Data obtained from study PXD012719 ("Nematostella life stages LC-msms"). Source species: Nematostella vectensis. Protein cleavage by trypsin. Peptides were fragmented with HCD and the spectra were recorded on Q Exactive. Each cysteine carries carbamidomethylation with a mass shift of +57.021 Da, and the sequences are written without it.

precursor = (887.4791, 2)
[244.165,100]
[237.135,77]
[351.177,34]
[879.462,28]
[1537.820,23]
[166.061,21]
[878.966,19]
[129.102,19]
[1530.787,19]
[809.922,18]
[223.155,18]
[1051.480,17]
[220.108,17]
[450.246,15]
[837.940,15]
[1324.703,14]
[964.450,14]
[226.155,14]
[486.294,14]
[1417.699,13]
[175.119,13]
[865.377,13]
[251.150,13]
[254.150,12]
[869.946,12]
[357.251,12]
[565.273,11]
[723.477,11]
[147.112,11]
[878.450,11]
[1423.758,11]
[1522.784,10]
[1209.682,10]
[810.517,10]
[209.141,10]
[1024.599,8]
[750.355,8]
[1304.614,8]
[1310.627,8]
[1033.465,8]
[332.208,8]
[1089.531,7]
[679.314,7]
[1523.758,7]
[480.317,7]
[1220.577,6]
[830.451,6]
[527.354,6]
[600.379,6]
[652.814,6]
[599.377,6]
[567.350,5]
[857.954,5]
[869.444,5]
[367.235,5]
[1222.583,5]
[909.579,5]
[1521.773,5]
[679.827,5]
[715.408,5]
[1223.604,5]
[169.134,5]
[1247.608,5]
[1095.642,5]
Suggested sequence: VHNVDNADVSPVGLIPK
Estimated probability: 0.99
Also possible: none close
PTMs: none
Calculated mass: 1772.9421 Da
Mass error: +0.9 ppm
Bonds covered: 15 of 16
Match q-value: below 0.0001
Protein: phosphoenolpyruvate carboxykinase (GTP) (NEMVEDRAFT_v1g166171, A7S417)
Neutral mass: 1772.944 Da
Order not shown by the fragments: P11-V12
Fragment matches:
244.165 y2+
237.135 b2+
351.177 b3+
879.462 precursor-NH3++ iso1
1537.820 y15+
878.966 precursor-NH3++
129.102 y1-H2O+
1530.787 b15+
1051.480 b10+
450.246 b4+
837.940 y16++
1324.703 y13+
964.450 b9+
226.155 y2-H2O+
1417.699 b14+
865.377 b8+
254.150 int PVG
357.251 y3+
565.273 b5+
723.477 y7+
147.112 y1+
1423.758 y14+
1209.682 y12+
810.517 y8+
209.141 a2+
1024.599 y10+
750.355 b7+
1304.614 b13+
1033.465 b10-H2O+
679.314 b6+
480.317 int PVGLI
527.354 y5+
652.814 b13++
367.235 int PVGL
909.579 y9+
1247.608 b12+
1095.642 y11+